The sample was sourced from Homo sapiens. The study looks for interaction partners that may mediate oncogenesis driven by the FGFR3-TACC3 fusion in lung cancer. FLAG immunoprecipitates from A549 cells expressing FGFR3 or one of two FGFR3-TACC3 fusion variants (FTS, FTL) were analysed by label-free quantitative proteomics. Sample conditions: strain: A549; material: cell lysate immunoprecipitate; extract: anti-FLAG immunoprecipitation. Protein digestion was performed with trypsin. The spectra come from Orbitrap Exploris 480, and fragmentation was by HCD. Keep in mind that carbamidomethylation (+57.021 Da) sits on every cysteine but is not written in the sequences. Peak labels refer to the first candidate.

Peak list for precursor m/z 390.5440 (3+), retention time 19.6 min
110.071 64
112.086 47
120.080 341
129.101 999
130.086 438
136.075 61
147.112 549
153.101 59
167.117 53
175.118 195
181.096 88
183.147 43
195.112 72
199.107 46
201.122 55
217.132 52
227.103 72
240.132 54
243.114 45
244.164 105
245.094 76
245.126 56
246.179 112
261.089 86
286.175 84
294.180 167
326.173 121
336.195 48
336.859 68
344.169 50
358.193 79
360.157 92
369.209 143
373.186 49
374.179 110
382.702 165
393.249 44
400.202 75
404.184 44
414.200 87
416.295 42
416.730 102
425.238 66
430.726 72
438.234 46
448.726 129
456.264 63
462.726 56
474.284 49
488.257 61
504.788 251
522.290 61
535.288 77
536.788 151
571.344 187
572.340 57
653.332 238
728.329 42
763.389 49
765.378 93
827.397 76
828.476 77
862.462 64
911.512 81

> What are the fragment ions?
[(147.112, "y1"), (246.179, "y2"), (474.284, "y4"), (571.344, "y5"), (286.175, "y5++"), (828.476, "y7"), (488.257, "y8++"), (536.788, "y9++"), (358.193, "y9+++"), (195.112, "b2"), (462.726, "b8++"), (129.101, "y1-H2O"), (130.086, "y1-NH3"), (911.512, "y8-CH4SO"), (456.264, "y8-CH4SO++"), (504.788, "y9-CH4SO++"), (535.288, "b5-CH4SO"), (404.184, "b7-H2O++"), (167.117, "a2"), (369.209, "p-CH4SO+++"), (425.238, "internal PEVV"), (728.329, "internal PM(ox)EKPE")]

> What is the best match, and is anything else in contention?
  PPM(ox)EKPEVVK, 0.99